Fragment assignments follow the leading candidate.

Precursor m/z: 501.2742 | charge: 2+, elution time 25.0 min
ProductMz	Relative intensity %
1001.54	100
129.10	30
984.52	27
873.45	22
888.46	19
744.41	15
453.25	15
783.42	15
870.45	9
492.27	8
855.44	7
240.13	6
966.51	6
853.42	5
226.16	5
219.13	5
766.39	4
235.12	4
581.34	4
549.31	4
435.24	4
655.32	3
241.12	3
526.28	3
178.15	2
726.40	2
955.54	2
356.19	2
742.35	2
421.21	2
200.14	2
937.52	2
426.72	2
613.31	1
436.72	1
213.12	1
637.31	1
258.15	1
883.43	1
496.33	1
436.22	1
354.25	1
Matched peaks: prec+ (1001.54), y7+ (873.45), y6+ (744.41), y4+ (453.25), b6+ (783.42), b7+ (870.45), prec-H2O++ (492.27), y7-H2O+ (855.44), b2-H2O+ (240.13), b7-NH3+ (853.42), y2+ (219.13), b6-NH3+ (766.39), y5+ (581.34), b4+ (549.31), y4-H2O+ (435.24), b2-NH3+ (241.12), int YKPH (526.28), y6-H2O+ (726.40), y3+ (356.19), b3+ (421.21), b7-H2O++ (426.72), b2+ (258.15)
Rank 1: KEYKPHSI - 99%
Error: -0.3 ppm
Cleavages seen: 7 of 7
Precursor neutral mass: 1000.534 Da

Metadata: Organism(s): Homo sapiens. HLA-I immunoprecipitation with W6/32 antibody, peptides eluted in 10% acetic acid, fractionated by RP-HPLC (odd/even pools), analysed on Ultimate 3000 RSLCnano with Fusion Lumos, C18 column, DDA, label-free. Sample details: strain: ECN90 beta-cell line; material: pancreatic beta cells; treatment: interferon-alpha; fraction: even HPLC fractions pool. Enzyme field: none; sample not digested.